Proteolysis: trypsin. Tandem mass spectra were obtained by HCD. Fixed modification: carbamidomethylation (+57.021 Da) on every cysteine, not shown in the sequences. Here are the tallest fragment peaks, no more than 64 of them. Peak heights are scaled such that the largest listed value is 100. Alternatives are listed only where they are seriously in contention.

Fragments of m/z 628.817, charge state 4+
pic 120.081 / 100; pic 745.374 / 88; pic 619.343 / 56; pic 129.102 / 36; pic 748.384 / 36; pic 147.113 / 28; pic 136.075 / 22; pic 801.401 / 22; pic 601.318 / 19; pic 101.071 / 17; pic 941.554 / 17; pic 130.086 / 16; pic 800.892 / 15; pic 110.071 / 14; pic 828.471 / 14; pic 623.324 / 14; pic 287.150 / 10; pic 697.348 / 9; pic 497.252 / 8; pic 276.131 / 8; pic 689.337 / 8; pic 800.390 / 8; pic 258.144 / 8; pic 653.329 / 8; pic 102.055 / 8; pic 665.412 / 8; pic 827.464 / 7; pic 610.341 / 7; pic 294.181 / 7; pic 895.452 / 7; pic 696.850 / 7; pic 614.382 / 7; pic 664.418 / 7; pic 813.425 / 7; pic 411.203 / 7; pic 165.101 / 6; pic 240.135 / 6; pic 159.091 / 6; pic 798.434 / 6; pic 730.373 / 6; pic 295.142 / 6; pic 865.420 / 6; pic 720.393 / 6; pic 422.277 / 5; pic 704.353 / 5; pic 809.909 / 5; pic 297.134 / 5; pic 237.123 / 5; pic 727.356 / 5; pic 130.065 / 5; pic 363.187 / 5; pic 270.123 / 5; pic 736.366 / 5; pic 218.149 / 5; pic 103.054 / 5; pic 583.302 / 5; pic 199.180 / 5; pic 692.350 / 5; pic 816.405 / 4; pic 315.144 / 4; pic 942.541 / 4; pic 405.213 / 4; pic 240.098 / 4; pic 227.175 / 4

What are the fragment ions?
101.071,immonium Q
102.055,immonium E
120.081,immonium F
129.102,y1-H2O
130.086,y1-NH3
136.075,immonium Y
147.113,y1
240.135,b2-H2O
258.144,b2
276.131,FQ internal
295.142,FF internal
363.187,y3
497.252,y13^3
583.302,b5-H2O
601.318,b5
653.329,y11^2
689.337,PSQGYR internal
704.353,y6
720.393,a6
730.373,b6-H2O
736.366,y13-H2O^2
745.374,y13^2
748.384,b6
800.390,y14-H2O^2
800.892,y14-NH3^2
895.452,b7

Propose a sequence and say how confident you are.
KETEIFFQPSQGYRPPPFSEK
Confidence in the match: very strong

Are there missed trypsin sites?
1, located after K1.